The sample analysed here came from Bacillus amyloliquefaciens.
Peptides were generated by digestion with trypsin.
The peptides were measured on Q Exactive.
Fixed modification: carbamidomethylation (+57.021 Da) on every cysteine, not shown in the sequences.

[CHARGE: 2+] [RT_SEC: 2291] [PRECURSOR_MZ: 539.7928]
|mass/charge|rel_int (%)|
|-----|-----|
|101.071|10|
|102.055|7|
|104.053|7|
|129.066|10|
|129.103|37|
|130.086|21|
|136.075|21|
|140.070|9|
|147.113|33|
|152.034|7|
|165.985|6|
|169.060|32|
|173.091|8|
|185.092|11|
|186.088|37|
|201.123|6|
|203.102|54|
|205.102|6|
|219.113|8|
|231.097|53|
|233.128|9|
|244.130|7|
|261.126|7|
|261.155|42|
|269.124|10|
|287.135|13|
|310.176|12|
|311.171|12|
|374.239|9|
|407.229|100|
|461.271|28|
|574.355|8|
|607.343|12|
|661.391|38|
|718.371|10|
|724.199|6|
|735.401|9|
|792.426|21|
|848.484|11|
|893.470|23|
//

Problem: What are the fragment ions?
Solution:
* 147.113 = y_1
* 310.176 = y_2
* 407.229 = y_3
* 607.343 = y_5
* 735.401 = y_6
* 848.484 = y_7
* 231.097 = b_2
* 129.103 = y_1-H2O
* 130.086 = y_1-NH3
* 718.371 = y_6-NH3
* 203.102 = a_2
* 201.123 = SI internal
* 101.071 = immonium Q
* 102.055 = immonium E
* 136.075 = immonium Y

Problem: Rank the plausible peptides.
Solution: TEIQSIPYK (prob. 99%)

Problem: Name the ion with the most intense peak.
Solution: The identity of the m/z 407.229 peak is y_3: the last 3 residues (PYK), charge 1+.

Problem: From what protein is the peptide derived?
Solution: PH domain-containing protein (PV946_10210, A0AAP3YEK9), residues 64 to 72.

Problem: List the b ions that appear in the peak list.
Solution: b2.

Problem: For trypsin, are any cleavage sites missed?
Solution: It has none.